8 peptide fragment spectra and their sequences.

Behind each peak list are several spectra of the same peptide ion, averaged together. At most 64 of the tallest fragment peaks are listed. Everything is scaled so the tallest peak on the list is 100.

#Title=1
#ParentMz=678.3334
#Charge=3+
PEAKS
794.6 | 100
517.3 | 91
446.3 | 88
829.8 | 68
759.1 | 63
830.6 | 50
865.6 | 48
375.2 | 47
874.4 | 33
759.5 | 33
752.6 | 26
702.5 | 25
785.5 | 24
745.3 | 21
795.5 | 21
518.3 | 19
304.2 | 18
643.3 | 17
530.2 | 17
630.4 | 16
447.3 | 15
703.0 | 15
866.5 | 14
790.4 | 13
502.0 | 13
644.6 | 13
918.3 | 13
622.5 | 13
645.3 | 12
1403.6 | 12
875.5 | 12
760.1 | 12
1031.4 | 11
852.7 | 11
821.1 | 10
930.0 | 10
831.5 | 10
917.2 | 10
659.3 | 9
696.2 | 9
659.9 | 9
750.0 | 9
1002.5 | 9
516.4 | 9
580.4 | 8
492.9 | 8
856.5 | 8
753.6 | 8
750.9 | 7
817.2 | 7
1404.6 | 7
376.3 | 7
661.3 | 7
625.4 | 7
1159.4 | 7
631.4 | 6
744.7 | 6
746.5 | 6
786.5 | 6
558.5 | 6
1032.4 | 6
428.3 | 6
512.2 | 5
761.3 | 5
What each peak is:
ion	m/z
y2 +ER	304.2
y3 +A	375.2
y4 +A	446.3
y5 +A	517.3
y6 +L	630.4
y7 +D	745.3
y8 +E	874.4
y9 +Q	1002.5
y9++	502.0
y10++ +L	558.5
y11++ +Q	622.5
y12++ +M[Oxidation]	696.2
y13++ +L	752.6
y14++ +E	817.2
y15++ +A	852.7
y16++ +E	917.2
b5	530.2
b6 +L	643.3
b7 +M[Oxidation]	790.4
b8 +Q	918.3
b9 +L	1031.4
b9++	516.4
b10++ +Q	580.4
b11++ +E	645.3
b12 +D	1403.6
b12++	702.5
b13++ +L	759.1
b14++ +A	794.6
b15++ +A	829.8
b16++ +A	865.6
b17++ +E	930.0
y4-H2O	428.3
y9-H2O++	492.9
b5-H2O	512.2
b6-H2O	625.4
b13-H2O++	750.0
b14-H2O++	785.5
b15-H2O++	821.1
b16-H2O++ or y8-H2O	856.5
y3 iso1	376.3
y4 iso1	447.3
y5 iso1	518.3
y6 iso1	631.4
y8 iso1	875.5
b9 iso1	1032.4
b12 iso1	1404.6
Rank 1: SLEAELM[Oxidation]QLQEDLAAAER 99%
Modifications: oxidation on M7
Cleavages seen: 16 of 17
Species: Rattus norvegicus

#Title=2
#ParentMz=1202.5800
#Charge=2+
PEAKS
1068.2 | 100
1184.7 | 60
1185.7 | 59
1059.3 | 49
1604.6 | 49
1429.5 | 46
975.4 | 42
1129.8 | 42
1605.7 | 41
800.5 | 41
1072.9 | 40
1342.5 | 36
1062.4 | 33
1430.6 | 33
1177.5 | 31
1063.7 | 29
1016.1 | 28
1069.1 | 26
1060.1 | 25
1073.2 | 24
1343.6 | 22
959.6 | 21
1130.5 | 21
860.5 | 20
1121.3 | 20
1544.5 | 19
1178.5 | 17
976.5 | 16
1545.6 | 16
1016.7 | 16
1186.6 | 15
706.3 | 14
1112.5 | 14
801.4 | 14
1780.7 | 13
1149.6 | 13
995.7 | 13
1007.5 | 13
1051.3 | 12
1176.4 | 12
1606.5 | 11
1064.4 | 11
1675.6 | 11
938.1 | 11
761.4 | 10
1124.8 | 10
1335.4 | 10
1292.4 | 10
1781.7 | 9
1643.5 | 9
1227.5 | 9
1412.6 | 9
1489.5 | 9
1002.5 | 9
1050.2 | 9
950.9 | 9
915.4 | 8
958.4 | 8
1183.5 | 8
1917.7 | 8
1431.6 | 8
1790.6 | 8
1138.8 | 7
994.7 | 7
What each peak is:
ion	m/z
y7	800.5
y8 +D	915.4
y9 +F	1062.4
y10 +D	1177.5
y11 +D	1292.4
y12 +H	1429.5
y13 +D	1544.5
y15 +HV	1780.7
y18++ +PQE	1068.2
b7	761.4
b8 +V	860.5
b9 +D	975.4
b10 +H	1112.5
b11 +D	1227.5
b12 +D	1342.5
b13 +F	1489.5
b14 +D	1604.6
b15 +A	1675.6
b17 +NQ	1917.7
b18++ +L	1016.1
b19++ +L	1072.9
y12-NH3	1412.6
y12-H2O++	706.3
b9-NH3	958.4
y7 iso1	801.4
b9 iso1	976.5
y10 iso1	1178.5
b12 iso1	1343.6
y12 iso1	1430.6
y13 iso1	1545.6
b14 iso1	1605.7
y15 iso1	1781.7
Rank 1: VGIPQEHVDHDDFDANQLLNK 99%
Modifications: none
Cleavages seen: 14 of 20
Species: Rattus norvegicus

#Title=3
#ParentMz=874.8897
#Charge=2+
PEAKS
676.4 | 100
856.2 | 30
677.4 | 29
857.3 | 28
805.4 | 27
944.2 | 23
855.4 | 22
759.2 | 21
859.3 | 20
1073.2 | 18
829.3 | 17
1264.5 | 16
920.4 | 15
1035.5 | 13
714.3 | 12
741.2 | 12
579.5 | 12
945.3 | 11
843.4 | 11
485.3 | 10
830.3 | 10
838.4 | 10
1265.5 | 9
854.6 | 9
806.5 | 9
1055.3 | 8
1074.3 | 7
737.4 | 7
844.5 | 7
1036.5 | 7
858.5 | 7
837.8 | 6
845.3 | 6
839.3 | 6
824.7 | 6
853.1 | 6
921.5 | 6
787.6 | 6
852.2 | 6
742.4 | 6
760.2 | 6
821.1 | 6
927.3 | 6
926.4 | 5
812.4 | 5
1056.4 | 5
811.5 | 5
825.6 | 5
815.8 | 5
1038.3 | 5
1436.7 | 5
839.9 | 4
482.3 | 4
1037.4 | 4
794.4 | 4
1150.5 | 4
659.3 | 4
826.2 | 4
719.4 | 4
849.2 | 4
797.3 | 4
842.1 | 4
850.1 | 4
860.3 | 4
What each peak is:
ion	m/z
y4	482.3
y5 +P	579.5
y6 +P	676.4
y7 +E	805.4
y8 +D	920.4
y9 +D	1035.5
y10 +D	1150.5
y11 +N	1264.5
y13 +GD	1436.7
b6	485.3
b8 +ND	714.3
b9 +D	829.3
b10 +D	944.2
b11 +E	1073.2
y6-NH3	659.3
b9-NH3	812.4
b10-H2O	926.4
b10-NH3	927.3
b11-H2O	1055.3
y6 iso1	677.4
y7 iso1	806.5
b9 iso1	830.3
y8 iso1	921.5
b10 iso1	945.3
y9 iso1	1036.5
b11 iso1	1074.3
y11 iso1	1265.5
Rank 1: PGASGDNDDDEPPPLPR 99%
Modifications: none
Cleavages seen: 9 of 16
Species: Rattus norvegicus

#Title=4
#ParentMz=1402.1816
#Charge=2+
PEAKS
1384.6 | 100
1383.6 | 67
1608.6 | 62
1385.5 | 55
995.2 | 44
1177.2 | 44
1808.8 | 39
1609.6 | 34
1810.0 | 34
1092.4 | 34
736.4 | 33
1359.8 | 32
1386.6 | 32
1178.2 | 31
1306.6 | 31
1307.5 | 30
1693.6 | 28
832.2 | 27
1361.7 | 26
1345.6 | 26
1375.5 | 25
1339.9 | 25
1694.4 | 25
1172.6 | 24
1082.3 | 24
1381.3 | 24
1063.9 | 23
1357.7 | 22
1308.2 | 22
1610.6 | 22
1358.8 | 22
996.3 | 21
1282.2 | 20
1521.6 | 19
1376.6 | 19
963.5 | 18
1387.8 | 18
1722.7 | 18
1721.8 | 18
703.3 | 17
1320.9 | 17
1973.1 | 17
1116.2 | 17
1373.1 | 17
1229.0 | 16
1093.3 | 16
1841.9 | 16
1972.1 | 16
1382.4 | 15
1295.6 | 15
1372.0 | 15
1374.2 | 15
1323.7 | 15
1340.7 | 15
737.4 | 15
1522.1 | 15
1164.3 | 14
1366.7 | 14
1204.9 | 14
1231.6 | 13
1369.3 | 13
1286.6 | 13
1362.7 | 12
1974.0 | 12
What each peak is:
ion	m/z
y6	736.4
y8 +QV	963.5
y9 +E	1092.4
y11 +TL	1306.6
y13 +QS	1521.6
y14 +S	1608.6
y15 +L	1721.8
y16 +S	1808.8
b6	703.3
b7 +E	832.2
b8 +Y	995.2
b9 +S	1082.3
b15-H2O	1693.6
y6 iso1	737.4
b8 iso1	996.3
y9 iso1	1093.3
y11 iso1	1307.5
y14 iso1	1609.6
b15-H2O iso1	1694.4
y15 iso1	1722.7
y16 iso1	1810.0
Rank 1: Q[Gln->pyro-Glu]SFDLEEYSLSQSTLEQVFLELSK 90%
Modifications: cyclisation to pyroglutamate on Q1
Cleavages seen: 10 of 23

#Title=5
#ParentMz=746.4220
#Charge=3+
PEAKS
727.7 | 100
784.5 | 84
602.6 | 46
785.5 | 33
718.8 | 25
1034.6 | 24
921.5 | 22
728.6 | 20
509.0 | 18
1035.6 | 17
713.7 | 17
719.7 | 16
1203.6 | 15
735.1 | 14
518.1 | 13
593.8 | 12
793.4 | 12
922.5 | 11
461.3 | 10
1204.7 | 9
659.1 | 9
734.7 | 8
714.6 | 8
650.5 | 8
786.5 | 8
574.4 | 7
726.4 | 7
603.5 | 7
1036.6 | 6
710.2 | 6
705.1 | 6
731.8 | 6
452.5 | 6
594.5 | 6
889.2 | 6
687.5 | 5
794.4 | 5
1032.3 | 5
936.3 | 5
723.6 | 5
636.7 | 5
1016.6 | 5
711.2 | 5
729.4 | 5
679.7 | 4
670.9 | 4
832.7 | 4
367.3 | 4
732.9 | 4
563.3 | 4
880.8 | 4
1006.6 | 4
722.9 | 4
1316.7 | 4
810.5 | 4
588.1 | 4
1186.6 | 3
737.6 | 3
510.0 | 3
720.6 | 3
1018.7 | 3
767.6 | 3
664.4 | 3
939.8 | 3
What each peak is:
ion	m/z
y5	574.4
y6 +L	687.5
y7 +P	784.5
y9 +NH	1035.6
y11 +PA	1203.6
y11++	602.6
y13++ +KL	722.9
b3 +Q[Gln->pyro-Glu]VR	367.3
b5 +PV	563.3
b6 +T	664.4
b7 +E	793.4
b9 +KL	1034.6
b13++	727.7
b15++ +PL	832.7
b16++ +L	889.2
b19++ +TGQ	1032.3
y11-NH3	1186.6
b9-H2O	1016.6
a9	1006.6
y12++ or b12++	659.1
b13-H2O++ or b13-NH3++	718.8
y8 or b8	921.5
y7 iso1	785.5
b7 iso1	794.4
y9 iso1	1036.6
y11 iso1	1204.7
Rank 1: Q[Gln->pyro-Glu]VRPVTEKLPANHPLLTGQR 99%
Modifications: cyclisation to pyroglutamate on Q1
Cleavages seen: 11 of 19

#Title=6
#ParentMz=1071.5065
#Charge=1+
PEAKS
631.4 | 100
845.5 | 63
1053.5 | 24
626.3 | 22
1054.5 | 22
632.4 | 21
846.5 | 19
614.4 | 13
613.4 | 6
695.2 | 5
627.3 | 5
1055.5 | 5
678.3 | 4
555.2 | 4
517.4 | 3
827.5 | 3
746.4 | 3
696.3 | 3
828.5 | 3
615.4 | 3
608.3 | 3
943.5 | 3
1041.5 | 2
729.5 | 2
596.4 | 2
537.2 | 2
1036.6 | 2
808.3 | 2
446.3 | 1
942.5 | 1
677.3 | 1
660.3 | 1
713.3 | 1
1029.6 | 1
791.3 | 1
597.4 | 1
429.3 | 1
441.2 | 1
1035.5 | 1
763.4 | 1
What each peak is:
ion	m/z
y5	517.4
y6 +N	631.4
y7 +D	746.4
y8 +V	845.5
b5	555.2
b6 +A	626.3
y6-NH3	614.4
b6-H2O	608.3
p-H2O	1053.5
y6-NH3 iso1	615.4
b6 iso1	627.3
y6 iso1	632.4
y8 iso1	846.5
Rank 1: Q[Gln->pyro-Glu]DVDNASLAR 99%
Modifications: cyclisation to pyroglutamate on Q1
Cleavages seen: 5 of 9
Species: Rattus norvegicus

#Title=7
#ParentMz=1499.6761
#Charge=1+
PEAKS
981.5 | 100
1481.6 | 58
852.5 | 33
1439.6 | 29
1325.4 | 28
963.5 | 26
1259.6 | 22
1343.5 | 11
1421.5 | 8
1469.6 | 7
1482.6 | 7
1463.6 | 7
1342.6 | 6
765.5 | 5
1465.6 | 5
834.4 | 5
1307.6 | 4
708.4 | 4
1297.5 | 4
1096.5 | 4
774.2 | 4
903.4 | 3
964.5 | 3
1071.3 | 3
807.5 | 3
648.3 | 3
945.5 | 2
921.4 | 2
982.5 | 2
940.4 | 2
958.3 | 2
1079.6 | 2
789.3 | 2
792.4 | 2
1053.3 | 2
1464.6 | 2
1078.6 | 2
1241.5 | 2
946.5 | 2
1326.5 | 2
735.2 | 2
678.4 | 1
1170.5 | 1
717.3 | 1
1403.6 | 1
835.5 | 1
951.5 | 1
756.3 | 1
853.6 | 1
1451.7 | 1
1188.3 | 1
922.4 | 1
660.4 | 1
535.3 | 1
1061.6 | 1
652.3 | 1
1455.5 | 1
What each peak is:
ion	m/z
y6	708.4
y8 +SG	852.5
y9 +E	981.5
y10 +D	1096.5
y11 +Y	1259.6
b12	1325.4
y9-H2O	963.5
b7-H2O	774.2
b9-H2O	958.3
b12-H2O	1307.6
p-H2O	1481.6
y8 iso1	853.6
y9-H2O iso1	964.5
y9 iso1	982.5
b12 iso1	1326.5
Rank 1: Q[Gln->pyro-Glu]EYDESGPSIVHR 99%
Modifications: cyclisation to pyroglutamate on Q1
Cleavages seen: 6 of 12

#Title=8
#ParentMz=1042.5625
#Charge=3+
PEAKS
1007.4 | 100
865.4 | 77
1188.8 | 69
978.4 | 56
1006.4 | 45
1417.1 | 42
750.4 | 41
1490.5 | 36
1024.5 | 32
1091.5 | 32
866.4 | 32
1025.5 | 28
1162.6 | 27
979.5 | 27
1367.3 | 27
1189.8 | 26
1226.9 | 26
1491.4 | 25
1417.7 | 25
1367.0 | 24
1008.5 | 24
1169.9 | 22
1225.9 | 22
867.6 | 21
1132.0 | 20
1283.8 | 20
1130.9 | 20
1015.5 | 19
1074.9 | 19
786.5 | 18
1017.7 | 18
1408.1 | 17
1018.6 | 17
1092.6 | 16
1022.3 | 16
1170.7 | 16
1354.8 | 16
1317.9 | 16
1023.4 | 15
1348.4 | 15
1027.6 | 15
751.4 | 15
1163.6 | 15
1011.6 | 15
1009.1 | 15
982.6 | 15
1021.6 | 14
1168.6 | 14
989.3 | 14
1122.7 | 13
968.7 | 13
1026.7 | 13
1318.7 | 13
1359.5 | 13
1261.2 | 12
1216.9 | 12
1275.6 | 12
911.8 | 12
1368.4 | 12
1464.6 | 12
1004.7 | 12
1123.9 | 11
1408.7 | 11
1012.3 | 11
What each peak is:
ion	m/z
y7	750.4
y8 +D	865.4
y9 +L	978.4
y10 +L	1091.5
y11 +A	1162.6
y12 +L	1275.6
b9	1024.5
b17++	982.6
b21++	1188.8
b24++ +GSN	1317.9
b25++ +V	1367.3
b26++ +V	1417.1
b27++ +F	1490.5
b9-H2O	1006.4
b18-H2O++	1009.1
y7 iso1	751.4
y8 iso1	866.4
y9 iso1	979.5
y10 iso1	1092.6
y11 iso1	1163.6
Rank 1: Q[Gln->pyro-Glu]KLEAQLTENNIVKEELALLDGSNVVFK 90%
Modifications: cyclisation to pyroglutamate on Q1
Cleavages seen: 11 of 27

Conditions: The sample was prepared from Rattus norvegicus. The fragmentation method was CID. MS2 resolution: low (0.5 m/z tolerance).